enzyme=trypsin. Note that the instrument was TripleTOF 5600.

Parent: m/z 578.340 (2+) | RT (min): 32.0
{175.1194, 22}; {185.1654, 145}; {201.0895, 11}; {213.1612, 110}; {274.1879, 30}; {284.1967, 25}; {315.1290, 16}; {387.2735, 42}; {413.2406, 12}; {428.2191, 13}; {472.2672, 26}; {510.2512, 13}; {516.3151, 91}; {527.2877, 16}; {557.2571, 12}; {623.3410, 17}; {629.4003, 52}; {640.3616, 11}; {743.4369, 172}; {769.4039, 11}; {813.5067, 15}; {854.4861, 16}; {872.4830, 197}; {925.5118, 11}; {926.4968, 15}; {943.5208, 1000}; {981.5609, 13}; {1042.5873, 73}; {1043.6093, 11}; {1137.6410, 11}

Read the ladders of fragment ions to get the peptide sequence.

The precursor ion at m/z 578.340 carries charge 2+, so its neutral mass is 1154.665 Da.

y series, reading in from the C-terminus, initial value water plus a proton (19.018):
y1 175.1194: +156.1016 = R
y2 274.1879: +99.0685 = V
y3 387.2735: +113.0856 = L/I
y4 516.3151: +129.0416 = E
y5 629.4003: +113.0852 = L/I
y6 743.4369: +114.0366 = N
y7 872.4830: +129.0461 = E
y8 943.5208: +71.0378 = A
y9 1042.5873: +99.0665 = V
Delta mass, final y ion to intact peptide (MH+): 113.09 = L/I

b ladder (N-terminus first), start = proton (1.007):
b2 213.1612: +212.1539 = a gap, perhaps L/I + V
b3 284.1967: +71.0355 = A
b4 413.2406: +129.0439 = E
b5 527.2877: +114.0471 = N
b6 640.3616: +113.0739 = L/I
b7 769.4039: +129.0423 = E
b9 981.5609: +212.1570 = a gap, perhaps L/I + V
From the last b ion to the whole peptide (MH+, less water): 156.10 = R

The sequence assigned to this spectrum is LVAENLELVR, and its computed mass is 1154.666 Da. The masses do not tell L from I, so that choice is not read from the ladders.

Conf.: secure, 99%
Assigned peaks:
y1 175.1194
a2 185.1654
internal-AE 201.0895
b2 213.1612
y2 274.1879
b3 284.1967
internal-AEN 315.1290
y3 387.2735
b4 413.2406
internal-AENL 428.2191
y8++ 472.2672
b5-NH3 510.2512
y4 516.3151
b5 527.2877
b6-NH3 623.3410
y5 629.4003
b6 640.3616
y6 743.4369
b7 769.4039
y7-H2O 854.4861
y7 872.4830
y8-H2O 925.5118
y8-NH3 926.4968
y8 943.5208
b9 981.5609
y9 1042.5873